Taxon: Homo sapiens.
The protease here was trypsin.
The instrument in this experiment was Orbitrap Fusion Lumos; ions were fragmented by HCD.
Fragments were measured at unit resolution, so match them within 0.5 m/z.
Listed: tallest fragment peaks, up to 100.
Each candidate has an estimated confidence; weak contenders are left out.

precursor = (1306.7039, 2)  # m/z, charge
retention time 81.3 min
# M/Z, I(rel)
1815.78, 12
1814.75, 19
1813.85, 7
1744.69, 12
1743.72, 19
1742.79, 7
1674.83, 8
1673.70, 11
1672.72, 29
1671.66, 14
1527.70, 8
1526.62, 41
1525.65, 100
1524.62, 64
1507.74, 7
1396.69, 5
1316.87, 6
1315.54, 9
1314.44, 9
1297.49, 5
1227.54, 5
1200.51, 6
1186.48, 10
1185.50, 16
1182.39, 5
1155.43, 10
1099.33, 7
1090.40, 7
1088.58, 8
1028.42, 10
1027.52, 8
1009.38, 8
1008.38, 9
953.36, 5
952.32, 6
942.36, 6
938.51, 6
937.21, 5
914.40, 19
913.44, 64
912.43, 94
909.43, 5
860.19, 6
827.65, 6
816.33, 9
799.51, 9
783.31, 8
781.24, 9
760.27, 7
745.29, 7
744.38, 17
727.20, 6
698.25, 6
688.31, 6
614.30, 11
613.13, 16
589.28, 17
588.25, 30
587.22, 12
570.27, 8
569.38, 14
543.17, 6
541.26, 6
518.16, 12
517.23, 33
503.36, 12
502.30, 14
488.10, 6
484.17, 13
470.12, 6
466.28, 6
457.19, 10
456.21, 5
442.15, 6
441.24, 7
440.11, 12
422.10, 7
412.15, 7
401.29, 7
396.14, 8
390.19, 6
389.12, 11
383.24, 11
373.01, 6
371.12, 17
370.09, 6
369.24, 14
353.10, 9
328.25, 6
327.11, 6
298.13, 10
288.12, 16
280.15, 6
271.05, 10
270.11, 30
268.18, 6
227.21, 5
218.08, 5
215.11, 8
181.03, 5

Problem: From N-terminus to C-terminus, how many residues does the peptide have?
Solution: Residue count: 27.

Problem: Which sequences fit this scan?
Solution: {"SSLITPTVAAFPLESADPAGVAPTTAK": "90%"}

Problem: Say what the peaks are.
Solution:
- 218.08: y(2)
- 270.11: b(3)-H2O
- 288.12: b(3)
- 383.24: b(4)-H2O
- 401.29: b(4)
- 484.17: b(5)-H2O
- 502.30: b(5)
- 517.23: y(5)
- 518.16: y(5) 13C
- 588.25: y(6)
- 744.38: y(8)
- 745.29: y(8) 13C
- 781.24: b(8)-H2O
- 799.51: b(8)
- 912.43: y(10)
- 913.44: y(10) 13C
- 1027.52: y(11)
- 1088.58: b(11)
- 1185.50: y(13) or b(12)
- 1314.44: y(14)
- 1315.54: y(14) 13C
- 1507.74: y(16)-NH3
- 1524.62: y(16)
- 1671.66: y(17)
- 1742.79: y(18)
- 1813.85: y(19)